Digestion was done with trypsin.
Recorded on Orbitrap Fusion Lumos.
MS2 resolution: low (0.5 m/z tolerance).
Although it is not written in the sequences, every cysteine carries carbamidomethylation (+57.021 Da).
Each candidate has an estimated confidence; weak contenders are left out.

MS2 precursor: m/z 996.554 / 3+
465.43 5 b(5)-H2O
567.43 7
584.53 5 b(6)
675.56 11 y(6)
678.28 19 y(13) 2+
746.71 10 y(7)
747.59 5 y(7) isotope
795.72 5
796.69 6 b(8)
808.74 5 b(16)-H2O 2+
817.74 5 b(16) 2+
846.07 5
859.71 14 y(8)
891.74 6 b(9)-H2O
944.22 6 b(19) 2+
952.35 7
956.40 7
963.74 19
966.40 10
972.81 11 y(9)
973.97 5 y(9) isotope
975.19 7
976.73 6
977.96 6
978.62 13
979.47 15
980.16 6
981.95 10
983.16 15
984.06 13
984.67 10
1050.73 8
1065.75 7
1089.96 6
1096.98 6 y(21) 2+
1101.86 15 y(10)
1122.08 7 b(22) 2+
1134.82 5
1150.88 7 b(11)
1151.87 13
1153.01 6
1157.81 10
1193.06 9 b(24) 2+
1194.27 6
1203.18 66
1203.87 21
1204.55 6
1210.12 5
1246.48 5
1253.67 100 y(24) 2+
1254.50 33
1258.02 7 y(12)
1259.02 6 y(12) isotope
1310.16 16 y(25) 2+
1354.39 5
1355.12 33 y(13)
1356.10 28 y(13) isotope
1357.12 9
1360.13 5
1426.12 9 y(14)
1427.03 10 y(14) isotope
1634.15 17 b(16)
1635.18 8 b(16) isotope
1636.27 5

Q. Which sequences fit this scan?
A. {"GPNTITPDILKPDVTAPGVEILAAWTGLK": "99%"}

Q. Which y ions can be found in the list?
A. y6, y7, y8, y9, y10, y12, y13, y14, y21, y24 and y25.